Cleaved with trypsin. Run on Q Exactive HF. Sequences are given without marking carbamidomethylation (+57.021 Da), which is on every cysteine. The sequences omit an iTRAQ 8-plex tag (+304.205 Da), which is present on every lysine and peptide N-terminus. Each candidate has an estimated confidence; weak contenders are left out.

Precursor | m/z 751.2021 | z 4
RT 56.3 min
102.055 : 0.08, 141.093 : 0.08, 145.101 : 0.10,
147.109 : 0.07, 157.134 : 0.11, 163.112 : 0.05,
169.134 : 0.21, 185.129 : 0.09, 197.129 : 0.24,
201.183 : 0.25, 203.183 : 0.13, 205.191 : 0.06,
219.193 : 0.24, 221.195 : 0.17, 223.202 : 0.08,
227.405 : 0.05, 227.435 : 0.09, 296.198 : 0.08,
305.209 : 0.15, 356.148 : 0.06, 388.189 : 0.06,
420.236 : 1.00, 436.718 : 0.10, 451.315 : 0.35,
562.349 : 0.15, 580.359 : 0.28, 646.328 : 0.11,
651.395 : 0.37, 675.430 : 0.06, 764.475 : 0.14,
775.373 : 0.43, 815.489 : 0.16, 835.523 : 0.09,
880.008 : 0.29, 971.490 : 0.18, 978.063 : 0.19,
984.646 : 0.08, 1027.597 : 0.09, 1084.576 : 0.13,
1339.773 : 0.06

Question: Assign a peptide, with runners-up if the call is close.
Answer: DPEEPVLLKEPVVLALAEK, probability 0.99

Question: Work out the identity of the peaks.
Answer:
102.055 imm E
157.134 int(LA-CO)
169.134 int(PV-CO)
185.129 int(LA)
197.129 int(PV)
305.209 cleaved tag
420.236 b1
451.315 y1
562.349 y2-H2O
580.359 y2
646.328 b3
651.395 y3
675.430 int(LKE)
764.475 y4
775.373 b4
815.489 b9 2+
835.523 y5
880.008 b10 2+
971.490 b6
978.063 b12 2+
1027.597 b13 2+
1084.576 b7

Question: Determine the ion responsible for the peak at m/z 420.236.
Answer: That's b1 at m/z 420.236, in other words the first residue (D), charge 1+.

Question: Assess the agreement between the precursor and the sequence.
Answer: Error in ppm: -2.9 (calculated m/z 751.2043).